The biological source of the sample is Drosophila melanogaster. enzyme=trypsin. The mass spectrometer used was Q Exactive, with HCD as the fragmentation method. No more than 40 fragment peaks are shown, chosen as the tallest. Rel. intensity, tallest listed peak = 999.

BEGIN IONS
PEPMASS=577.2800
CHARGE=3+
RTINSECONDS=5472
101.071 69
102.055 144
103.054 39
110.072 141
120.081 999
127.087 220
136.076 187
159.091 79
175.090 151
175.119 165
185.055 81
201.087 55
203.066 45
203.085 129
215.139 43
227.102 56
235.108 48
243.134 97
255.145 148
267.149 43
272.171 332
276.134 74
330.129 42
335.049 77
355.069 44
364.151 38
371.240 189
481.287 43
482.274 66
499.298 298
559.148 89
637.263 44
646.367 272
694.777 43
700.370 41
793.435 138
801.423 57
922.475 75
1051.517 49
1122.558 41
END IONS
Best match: AMLEYAEEFFQVPR - 99%
Modified residues: none | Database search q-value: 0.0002 | Source protein: Fragile X messenger ribonucleoprotein 1 homolog (Fmr1, Q9NFU0)
Annotation: 101.071 (Imm-Q); 102.055 (Imm-E); 120.081 (Imm-F); 136.076 (Imm-Y); 175.090 (a2); 175.119 (y1); 201.087 (int AE); 203.085 (b2); 215.139 (int LE-CO); 235.108 (int YA); 243.134 (int LE); 255.145 (y2-NH3); 272.171 (y2); 276.134 (int FQ); 330.129 (int AEE); 364.151 (int EYA); 371.240 (y3); 481.287 (y4-H2O); 482.274 (y4-NH3); 499.298 (y4); 646.367 (y5); 793.435 (y6); 922.475 (y7); 1051.517 (y8); 1122.558 (y9)